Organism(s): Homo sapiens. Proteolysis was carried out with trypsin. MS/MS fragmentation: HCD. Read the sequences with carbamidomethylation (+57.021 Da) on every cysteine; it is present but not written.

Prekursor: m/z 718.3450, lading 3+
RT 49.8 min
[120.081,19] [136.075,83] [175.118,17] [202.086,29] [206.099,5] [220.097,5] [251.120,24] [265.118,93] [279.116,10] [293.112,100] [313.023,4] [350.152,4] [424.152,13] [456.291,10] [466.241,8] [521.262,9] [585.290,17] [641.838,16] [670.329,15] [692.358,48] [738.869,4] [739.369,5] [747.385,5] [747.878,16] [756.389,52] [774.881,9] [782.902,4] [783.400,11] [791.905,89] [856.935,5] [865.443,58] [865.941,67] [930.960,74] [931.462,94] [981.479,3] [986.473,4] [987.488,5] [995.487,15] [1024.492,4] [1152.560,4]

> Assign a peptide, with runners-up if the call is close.
YEMFAQTLQQSRGFGSFR - 0.99

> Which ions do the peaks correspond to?
120.081 immonium F
136.075 immonium Y
175.118 y1
251.120 internal MF-CO
265.118 a2
279.116 internal MF
293.112 b2
350.152 internal MFA
424.152 b3
466.241 y4
521.262 y9++
585.290 y10++
641.838 y11++
670.329 y6
692.358 y12++
747.385 y13-H2O++
747.878 y13-NH3++
756.389 y13++
782.902 y14-H2O++
783.400 y14-NH3++
791.905 y14++
856.935 y15-NH3++
865.443 y15++
865.941 y15++ iso1
930.960 y16++
931.462 y16++ iso1
986.473 y17-H2O++
995.487 y17++
1024.492 y9-NH3
1152.560 y10-NH3

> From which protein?
Transitional endoplasmic reticulum ATPase (VCP, P55072), residues 755 to 772.

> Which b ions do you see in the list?
b2 and b3.

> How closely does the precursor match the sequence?
Calculation gives m/z 718.3459, hence an error of -1.3 ppm.